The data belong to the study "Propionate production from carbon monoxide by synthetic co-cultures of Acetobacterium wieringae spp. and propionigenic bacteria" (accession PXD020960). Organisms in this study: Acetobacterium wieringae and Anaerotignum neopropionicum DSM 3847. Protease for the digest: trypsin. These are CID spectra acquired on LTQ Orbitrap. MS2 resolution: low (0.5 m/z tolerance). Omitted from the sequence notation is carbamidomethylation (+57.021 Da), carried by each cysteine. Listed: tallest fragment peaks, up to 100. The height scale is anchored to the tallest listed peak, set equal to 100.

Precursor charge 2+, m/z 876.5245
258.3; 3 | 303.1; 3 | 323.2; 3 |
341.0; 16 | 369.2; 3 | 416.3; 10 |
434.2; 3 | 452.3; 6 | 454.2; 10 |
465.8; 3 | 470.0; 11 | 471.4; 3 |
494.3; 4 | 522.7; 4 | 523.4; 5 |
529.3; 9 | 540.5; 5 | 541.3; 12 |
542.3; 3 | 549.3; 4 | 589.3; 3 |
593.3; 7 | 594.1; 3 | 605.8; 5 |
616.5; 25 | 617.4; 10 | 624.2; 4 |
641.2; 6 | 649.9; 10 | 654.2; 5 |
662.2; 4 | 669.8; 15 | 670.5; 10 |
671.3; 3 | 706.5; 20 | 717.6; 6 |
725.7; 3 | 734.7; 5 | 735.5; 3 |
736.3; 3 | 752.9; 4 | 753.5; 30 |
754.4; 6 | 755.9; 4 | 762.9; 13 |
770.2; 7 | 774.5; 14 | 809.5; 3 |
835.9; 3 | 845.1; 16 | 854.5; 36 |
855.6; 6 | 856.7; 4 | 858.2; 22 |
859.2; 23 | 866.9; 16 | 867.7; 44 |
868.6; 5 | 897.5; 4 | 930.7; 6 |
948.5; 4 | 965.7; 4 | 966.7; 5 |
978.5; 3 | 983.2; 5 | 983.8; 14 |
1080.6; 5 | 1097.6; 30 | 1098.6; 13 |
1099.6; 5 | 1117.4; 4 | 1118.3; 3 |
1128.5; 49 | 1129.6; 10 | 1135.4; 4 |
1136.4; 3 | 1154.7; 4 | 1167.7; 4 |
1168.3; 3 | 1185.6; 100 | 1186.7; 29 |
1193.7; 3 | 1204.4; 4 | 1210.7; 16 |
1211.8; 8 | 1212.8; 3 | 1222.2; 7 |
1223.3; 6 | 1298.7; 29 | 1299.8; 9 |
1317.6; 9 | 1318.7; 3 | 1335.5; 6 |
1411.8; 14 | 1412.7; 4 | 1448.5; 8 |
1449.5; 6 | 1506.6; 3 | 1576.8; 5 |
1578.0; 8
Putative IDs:
1. NIILIGPTGVGKTEIAR (prob. 99%)
Mods: none
Chemical formula: C78H138N22O23
Calculated monoisotopic mass: 1751.0305 Da
Intensity explained: 41%
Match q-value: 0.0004
Species: Acetobacterium wieringae
Measured neutral mass: 1751.034 Da
Fragment ions: 323.2 [b3-H2O], 341.0 [b3], 454.2 [b4], 465.8 [y9++], 549.3 [b5-H2O], 589.3 [y5], 593.3 [y12++], 649.9 [y13++], 706.5 [y14++], 762.9 [y15++], 774.5 [y7], 867.7 [precursor-H2O++], 978.5 [b10], 1128.5 [y11], 1129.6 [y11 M+1], 1167.7 [y12-H2O], 1185.6 [y12], 1186.7 [y12 M+1], 1298.7 [y13], 1299.8 [y13 M+1], 1411.8 [y14], 1412.7 [y14 M+1], 1578.0 [b16]